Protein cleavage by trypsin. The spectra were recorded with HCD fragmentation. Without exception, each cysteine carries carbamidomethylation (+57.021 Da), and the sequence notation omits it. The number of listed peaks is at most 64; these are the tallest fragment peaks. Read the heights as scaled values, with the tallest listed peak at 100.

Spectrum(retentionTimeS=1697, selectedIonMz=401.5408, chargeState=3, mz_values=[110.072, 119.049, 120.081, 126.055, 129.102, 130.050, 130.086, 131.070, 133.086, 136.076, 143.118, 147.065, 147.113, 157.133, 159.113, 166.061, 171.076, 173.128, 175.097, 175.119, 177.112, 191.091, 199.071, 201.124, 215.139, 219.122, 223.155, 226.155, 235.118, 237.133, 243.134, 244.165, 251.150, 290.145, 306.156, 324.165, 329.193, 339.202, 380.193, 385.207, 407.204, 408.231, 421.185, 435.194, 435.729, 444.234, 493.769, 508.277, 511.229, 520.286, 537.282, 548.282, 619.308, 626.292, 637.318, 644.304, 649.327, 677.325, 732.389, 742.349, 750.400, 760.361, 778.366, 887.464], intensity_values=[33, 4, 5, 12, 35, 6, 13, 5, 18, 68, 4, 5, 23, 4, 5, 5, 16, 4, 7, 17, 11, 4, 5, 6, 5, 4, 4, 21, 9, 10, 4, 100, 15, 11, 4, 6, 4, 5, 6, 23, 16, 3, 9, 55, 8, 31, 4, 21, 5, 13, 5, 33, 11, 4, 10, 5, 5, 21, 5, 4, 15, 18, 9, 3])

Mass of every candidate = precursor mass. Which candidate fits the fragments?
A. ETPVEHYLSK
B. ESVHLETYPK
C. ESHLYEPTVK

The answer is B. For the b and y ions, the match counts are 2 for A, 9 for B and 3 for C.

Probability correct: 99%
What each peak is: 147.11 -> y1; 244.17 -> y2; 508.28 -> y4; 637.32 -> y5; 750.40 -> y6; 887.46 -> y7; 444.23 -> y7++; 493.77 -> y8++; 537.28 -> y9++; 129.10 -> y1-H2O; 130.09 -> y1-NH3; 226.16 -> y2-H2O; 619.31 -> y5-H2O; 732.39 -> y6-H2O; 199.07 -> b2-H2O; 435.19 -> b4-H2O; 548.28 -> b5-H2O; 677.33 -> b6-H2O; 778.37 -> b7-H2O; 215.14 -> internal LE-CO; 223.16 -> internal HL-CO; 237.13 -> internal VH; 243.13 -> internal LE; 251.15 -> internal HL; 306.16 -> internal SVH-H2O; 324.17 -> internal SVH; 380.19 -> internal HLE; 110.07 -> immonium H; 136.08 -> immonium Y